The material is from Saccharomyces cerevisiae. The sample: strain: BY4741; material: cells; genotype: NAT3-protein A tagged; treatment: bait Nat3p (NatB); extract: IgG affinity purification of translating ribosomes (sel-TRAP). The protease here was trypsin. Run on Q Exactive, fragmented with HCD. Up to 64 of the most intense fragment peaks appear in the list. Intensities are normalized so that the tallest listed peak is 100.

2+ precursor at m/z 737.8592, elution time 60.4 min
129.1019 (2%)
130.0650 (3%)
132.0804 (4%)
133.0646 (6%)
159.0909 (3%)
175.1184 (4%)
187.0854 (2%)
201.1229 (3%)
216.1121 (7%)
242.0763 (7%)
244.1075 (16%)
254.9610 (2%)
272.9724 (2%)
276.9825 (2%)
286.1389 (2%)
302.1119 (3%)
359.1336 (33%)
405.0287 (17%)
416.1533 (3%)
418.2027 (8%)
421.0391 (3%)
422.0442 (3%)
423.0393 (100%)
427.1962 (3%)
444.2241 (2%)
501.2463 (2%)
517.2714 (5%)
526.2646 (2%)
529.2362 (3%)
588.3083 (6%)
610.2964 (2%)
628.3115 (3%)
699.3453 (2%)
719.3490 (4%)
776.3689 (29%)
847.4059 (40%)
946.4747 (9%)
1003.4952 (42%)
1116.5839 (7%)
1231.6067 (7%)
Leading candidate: GWDIGVAGMAVGGER [very high, 99%]
Precursor mass error: +0.3 ppm; Intensity explained: 59%; Bond coverage: 11 of 14; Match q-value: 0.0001; Source protein: FK506-binding protein 4 (FPR4, Q06205); Residues: 344-358; Species: Saccharomyces cerevisiae; Residues the ladder does not order: G1-W2, G12-E14
Marked peaks:
| m/z | ion |
|---|---|
| 159.0909 | imm(W) |
| 175.1184 | y1 |
| 216.1121 | a2 |
| 244.1075 | b2 |
| 286.1389 | int(DIG) |
| 302.1119 | int(WD) |
| 359.1336 | b3 |
| 418.2027 | y4 |
| 501.2463 | a5 |
| 517.2714 | y5 |
| 529.2362 | b5 |
| 588.3083 | y6 |
| 610.2964 | b6-18 |
| 628.3115 | b6 |
| 699.3453 | b7 |
| 719.3490 | y7 |
| 776.3689 | y8 |
| 847.4059 | y9 |
| 946.4747 | y10 |
| 1003.4952 | y11 |
| 1116.5839 | y12 |
| 1231.6067 | y13 |